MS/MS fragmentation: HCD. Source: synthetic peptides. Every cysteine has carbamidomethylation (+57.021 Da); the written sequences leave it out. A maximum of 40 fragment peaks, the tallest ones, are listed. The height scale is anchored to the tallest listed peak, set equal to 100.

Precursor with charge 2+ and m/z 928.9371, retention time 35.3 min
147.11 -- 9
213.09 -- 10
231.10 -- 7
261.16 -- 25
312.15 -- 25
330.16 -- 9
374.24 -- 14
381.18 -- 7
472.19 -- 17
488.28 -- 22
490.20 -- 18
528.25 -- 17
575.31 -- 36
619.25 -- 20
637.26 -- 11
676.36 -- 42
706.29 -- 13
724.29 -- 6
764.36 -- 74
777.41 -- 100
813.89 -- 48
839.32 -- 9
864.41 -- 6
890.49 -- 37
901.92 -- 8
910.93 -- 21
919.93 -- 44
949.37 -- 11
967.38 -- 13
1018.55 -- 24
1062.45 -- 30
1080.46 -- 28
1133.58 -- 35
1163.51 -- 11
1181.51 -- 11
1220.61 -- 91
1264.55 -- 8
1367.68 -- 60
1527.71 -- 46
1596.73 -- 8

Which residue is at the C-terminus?
K = lysine.

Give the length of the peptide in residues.
16 residues in total.

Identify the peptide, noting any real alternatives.
ETVCFSDQITTSNLNK
Posterior probability: 0.99

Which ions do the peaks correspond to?
147.11	y1 +K
261.16	y2 +N
374.24	y3 +L
488.28	y4 +N
575.31	y5 +S
676.36	y6 +T
777.41	y7 +T
890.49	y8 +I
1018.55	y9 +Q
1133.58	y10 +D
1220.61	y11 +S
1367.68	y12 +F
1527.71	y13 +C
764.36	y13^2
813.89	y14^2 +V
864.41	y15^2 +T
231.10	b2 +ET
330.16	b3 +V
490.20	b4 +C
637.26	b5 +F
724.29	b6 +S
839.32	b7 +D
967.38	b8 +Q
1080.46	b9 +I
1181.51	b10 +T
1596.73	b14
213.09	b2-H2O
312.15	b3-H2O
472.19	b4-H2O
619.25	b5-H2O
706.29	b6-H2O
949.37	b8-H2O
1062.45	b9-H2O
1163.51	b10-H2O
1264.55	b11-H2O
919.93	precursor-H2O^2

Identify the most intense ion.
m/z 777.41: y7, the last 7 residues (TTSNLNK), charge 1+.

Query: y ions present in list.
y1, y2, y3, y4, y5, y6, y7, y8, y9, y10, y11, y12, y13, y14 and y15.

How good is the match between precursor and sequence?
Calculated m/z: 928.9384; error: -1.4 ppm.

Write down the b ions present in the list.
b2, b3, b4, b5, b6, b7, b8, b9, b10 and b14.